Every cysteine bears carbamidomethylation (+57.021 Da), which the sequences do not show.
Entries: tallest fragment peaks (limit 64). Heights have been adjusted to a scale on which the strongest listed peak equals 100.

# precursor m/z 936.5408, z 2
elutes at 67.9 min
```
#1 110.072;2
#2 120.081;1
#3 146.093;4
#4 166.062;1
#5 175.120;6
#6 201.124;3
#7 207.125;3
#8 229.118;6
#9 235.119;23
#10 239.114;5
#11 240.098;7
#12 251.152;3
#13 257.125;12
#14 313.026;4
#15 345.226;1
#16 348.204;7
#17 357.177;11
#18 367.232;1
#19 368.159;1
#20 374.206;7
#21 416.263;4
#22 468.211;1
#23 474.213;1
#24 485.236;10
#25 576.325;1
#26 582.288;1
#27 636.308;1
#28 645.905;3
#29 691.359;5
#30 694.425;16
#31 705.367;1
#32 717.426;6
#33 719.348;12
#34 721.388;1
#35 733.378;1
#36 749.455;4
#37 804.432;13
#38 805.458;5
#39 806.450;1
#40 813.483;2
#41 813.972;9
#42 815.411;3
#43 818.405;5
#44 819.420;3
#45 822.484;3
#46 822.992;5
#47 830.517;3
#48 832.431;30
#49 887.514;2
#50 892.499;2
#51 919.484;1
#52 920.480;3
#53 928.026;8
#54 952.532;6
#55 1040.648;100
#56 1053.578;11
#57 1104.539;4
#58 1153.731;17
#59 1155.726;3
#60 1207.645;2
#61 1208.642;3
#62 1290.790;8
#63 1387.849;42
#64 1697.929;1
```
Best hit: VEQQPHLPLLSTLAGIR
Match probability: 99%
Modified residues: none
Elemental formula: C84H142N24O24
Mass error: +2.2 ppm
Matched intensity: 80%
Cleavages seen: 11 of 16
Protein match: Epithelial sodium channel subunit delta (SCNN1D, P51172)
Location: 474-490
Species: Homo sapiens
Stretches of unproven order: V1-E2, P8-L9, S11-L13, G15-I16
Fragment annotation: 110.07 imm(H) | 175.12 y1 | 201.12 a2 | 207.13 internal PH-28 | 229.12 b2 | 235.12 internal PH | 251.15 internal HL | 257.13 internal QQ | 345.23 y3 | 348.20 internal PHL | 357.18 b3 | 416.26 y4 | 468.21 b4-17 | 485.24 b4 | 582.29 b5 | 645.91 y12^2 | 694.43 y13^2 | 717.43 y7 | 719.35 b6 | 749.46 y14-18^2 | 804.43 a7 | 813.48 y8-17 | 813.97 y15-17^2 | 815.41 b7-17 | 822.48 y15^2 | 822.99 y15^2 13C | 830.52 y8 | 832.43 b7 | 928.03 precursor-17^2 | 1040.65 y10 | 1153.73 y11 | 1290.79 y12 | 1387.85 y13

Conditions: Taxonomy: Homo sapiens. Digestion of the proteins employed trypsin. Fragmented using HCD.